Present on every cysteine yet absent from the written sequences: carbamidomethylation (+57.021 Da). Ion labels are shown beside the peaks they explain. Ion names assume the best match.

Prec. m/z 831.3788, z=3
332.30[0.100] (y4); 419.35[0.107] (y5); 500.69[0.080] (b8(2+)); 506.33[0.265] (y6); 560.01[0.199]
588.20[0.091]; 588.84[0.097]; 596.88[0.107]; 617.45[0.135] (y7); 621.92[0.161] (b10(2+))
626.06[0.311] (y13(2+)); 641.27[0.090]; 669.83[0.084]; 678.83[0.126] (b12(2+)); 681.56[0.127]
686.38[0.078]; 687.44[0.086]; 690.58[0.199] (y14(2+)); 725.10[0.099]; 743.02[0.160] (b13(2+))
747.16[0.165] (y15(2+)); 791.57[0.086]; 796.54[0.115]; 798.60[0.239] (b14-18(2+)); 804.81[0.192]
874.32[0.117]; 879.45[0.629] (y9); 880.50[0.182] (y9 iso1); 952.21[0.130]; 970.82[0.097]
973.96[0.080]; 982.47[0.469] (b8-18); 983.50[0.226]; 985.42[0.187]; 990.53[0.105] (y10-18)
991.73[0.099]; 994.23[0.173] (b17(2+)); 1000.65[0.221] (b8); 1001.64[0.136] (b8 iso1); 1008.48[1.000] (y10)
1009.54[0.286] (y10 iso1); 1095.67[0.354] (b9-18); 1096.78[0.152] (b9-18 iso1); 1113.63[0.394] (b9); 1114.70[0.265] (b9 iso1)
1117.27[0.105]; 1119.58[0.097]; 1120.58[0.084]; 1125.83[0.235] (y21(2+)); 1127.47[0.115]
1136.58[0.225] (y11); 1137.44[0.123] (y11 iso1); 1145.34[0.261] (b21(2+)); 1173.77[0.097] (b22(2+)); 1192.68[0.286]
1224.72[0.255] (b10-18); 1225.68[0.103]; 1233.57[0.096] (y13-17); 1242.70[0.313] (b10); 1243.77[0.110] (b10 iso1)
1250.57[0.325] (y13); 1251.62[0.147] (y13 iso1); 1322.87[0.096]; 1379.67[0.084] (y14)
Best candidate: EIETYHNLLEGGQEDFE[-18.0106]SSGAGK [60%]; alternatively EIETYHNLLEGGQED[-18.0106]FESSGAGK [20%]; alternatively EIETYHNLLEGGQE[-18.0106]DFESSGAGK [5%]
Too few site-determining ions to place the modification firmly.
Protein: Keratin, type I cytoskeletal 9 (KRT9, P35527) | Location: 450-472

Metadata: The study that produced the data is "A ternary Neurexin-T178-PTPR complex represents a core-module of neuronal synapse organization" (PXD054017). Organisms in this study: Mus musculus and Rattus norvegicus. The sample: material: brain membrane fraction; treatment: affinity purification with anti-XKR6; method: Orbitrap Elite, CID top10. Protein cleavage by trypsin. Low-resolution MS/MS; allow 0.5 m/z on fragment masses.